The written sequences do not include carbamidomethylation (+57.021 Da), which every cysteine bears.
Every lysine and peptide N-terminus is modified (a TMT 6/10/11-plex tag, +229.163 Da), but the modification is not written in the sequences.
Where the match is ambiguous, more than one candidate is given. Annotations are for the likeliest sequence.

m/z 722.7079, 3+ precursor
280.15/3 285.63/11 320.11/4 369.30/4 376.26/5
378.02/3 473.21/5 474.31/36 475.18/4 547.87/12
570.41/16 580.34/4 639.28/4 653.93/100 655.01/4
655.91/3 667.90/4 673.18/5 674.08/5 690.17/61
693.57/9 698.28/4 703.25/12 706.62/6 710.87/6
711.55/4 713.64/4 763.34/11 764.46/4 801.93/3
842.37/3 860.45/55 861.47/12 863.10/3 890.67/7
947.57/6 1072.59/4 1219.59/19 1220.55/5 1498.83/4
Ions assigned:
| m/z | ion |
|---|---|
| 1072.59 | y9 |
| 1219.59 | y10 +F |
| 947.57 | b6 |
| 474.31 | b6(2+) |
| 547.87 | b7(2+) +F |
| 653.93 | y11(2+) or b9(2+) |
| 860.45 | b5 or y7 |
| 1220.55 | y10 iso1 |
Top candidate: RSSYHSFVLYHSNSPR
Confidence: 70%

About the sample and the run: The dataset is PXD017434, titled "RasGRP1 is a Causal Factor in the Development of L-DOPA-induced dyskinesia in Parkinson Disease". Source organism: Mus musculus. Sample details: material: striatum; treatment: L-DOPA; extract: phosphopeptide enrichment (Fe-NTA). The proteins had been digested by trypsin. The peptide ions were fragmented by CID; the mass spectrometer was Orbitrap Fusion. Fragment m/z values are accurate only to about 0.5.